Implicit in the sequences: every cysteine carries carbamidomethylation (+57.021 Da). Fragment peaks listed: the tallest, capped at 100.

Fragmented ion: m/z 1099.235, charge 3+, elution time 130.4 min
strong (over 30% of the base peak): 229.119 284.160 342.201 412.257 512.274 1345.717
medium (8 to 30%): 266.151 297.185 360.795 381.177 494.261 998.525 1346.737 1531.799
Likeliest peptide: DLISTLPIFNLYNMEWPIHSQAVNSPPAK, probability 0.60
Fragment ions:
b2	229.119
int. PPA	266.151
b3	342.201
y4	412.257
b5-H2O	512.274
y10	998.525
y13	1345.717
y14	1531.799

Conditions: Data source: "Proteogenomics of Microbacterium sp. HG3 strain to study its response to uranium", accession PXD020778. organism=Microbacterium sp. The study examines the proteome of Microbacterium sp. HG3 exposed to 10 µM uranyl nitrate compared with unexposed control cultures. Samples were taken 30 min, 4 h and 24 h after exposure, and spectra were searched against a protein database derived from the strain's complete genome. The sample: strain: HG3. Digestion was done with trypsin. Data were collected on Q Exactive HF.